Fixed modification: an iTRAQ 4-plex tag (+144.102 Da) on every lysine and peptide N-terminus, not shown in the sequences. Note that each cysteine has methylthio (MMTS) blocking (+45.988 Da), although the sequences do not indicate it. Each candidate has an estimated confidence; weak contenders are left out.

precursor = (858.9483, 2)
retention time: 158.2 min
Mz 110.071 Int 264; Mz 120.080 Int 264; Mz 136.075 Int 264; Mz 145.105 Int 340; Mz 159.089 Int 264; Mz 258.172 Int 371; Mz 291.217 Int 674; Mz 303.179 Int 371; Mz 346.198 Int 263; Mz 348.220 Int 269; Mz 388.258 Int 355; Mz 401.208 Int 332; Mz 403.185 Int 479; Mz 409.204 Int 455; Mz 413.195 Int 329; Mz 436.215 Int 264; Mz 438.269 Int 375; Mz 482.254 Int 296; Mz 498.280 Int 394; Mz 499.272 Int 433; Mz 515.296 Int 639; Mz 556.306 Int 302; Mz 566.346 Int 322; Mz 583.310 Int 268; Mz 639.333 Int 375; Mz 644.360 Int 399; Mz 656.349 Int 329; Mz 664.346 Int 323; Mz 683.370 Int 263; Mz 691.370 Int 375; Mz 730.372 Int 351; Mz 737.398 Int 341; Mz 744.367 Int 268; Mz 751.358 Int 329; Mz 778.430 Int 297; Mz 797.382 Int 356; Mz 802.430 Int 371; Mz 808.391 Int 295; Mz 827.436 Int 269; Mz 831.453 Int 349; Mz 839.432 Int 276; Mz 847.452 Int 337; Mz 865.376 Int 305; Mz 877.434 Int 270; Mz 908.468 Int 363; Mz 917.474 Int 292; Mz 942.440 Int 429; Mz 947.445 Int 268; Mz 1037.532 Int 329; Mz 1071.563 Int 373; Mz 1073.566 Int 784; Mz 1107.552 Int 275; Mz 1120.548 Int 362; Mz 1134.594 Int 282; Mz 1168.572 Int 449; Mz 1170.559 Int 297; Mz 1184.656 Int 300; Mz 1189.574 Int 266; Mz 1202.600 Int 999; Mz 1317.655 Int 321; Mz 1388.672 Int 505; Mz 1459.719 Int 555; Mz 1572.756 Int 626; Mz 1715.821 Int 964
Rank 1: LAADEPVFFFNFR
Match confidence: 0.65
Other candidates: IAADEPVFFFNFR [0.30]
Measured neutral mass: 1715.882 Da
Marked peaks (top candidate):
  120.08 imm F
  515.30 b4
  583.31 y4
  730.37 y5
  877.43 y6
  1073.57 y8
  1134.59 b9
  1202.60 y9
  1317.66 y10
  1388.67 y11
  1459.72 y12

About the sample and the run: The sample originates from Acidithiobacillus ferrooxidans ATCC 53993. Sample details: strain: ATCC 53993; material: cells; itraq mix: control (114), adapted to 100 mM CdSO4 (115), 60 min shock in 75 mM CdSO4 (116). Cleaved with trypsin. What were the spectra measured on? TripleTOF 5600.